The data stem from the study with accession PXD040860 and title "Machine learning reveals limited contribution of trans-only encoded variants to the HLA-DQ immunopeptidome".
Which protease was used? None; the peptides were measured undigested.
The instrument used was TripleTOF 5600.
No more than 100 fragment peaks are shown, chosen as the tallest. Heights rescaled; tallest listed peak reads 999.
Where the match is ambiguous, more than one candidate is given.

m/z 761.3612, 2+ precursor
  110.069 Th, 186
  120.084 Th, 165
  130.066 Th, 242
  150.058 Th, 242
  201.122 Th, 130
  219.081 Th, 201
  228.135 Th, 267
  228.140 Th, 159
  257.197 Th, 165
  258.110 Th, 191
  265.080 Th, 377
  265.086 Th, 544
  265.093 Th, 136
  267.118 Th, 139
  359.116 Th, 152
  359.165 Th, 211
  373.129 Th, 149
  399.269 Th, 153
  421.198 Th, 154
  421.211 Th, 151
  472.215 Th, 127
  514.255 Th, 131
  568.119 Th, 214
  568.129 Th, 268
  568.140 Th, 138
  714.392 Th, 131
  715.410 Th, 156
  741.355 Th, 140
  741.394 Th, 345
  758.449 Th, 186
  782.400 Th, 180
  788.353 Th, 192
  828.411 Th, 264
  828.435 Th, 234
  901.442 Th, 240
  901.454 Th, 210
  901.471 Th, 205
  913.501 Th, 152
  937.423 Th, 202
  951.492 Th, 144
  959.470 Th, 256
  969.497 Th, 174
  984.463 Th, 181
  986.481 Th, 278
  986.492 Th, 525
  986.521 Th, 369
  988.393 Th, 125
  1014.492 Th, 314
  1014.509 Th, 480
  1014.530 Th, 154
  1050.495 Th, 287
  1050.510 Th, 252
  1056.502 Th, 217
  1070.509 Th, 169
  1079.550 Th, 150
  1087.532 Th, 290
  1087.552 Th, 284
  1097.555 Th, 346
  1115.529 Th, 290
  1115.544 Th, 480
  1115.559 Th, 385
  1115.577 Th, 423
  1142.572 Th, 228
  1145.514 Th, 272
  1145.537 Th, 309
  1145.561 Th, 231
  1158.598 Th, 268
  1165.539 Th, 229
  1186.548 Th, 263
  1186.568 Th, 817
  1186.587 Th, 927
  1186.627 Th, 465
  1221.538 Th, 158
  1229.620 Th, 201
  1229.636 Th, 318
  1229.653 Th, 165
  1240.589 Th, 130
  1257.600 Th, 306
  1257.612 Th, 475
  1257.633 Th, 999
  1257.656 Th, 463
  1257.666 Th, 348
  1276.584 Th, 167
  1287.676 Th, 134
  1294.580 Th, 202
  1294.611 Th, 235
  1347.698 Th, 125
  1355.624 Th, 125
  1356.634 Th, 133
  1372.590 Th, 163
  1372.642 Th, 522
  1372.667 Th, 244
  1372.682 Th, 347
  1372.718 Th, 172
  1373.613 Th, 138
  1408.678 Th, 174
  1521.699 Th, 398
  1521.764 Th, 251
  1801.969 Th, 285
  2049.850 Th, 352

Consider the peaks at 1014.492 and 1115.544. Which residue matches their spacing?
A difference of 101.052 is observed; it matches threonine (T), residue mass 101.048.

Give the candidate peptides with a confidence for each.
LNEDLRSWTAADM
ID confidence: firm
Lower-ranked matches: none

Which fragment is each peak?
150.058: y1, 265.086: y2, 937.423: y8, 1050.510: y9, 1165.539: y10, 1294.580: y11, 228.135: b2, 472.215: b4, 741.394: b6, 828.411: b7, 1014.492: b8, 1115.544: b9, 1186.587: b10, 1257.612: b11, 1372.642: b12, 1276.584: y11-H2O, 1097.555: b9-H2O, 1240.589: b11-NH3, 1355.624: b12-NH3, 986.521: a8, 1087.552: a9, 1158.598: a10, 1229.636: a11, 1521.699: parent, 258.110: internal-AAD, 359.116: internal-NED, 1356.634: b12-NH3+i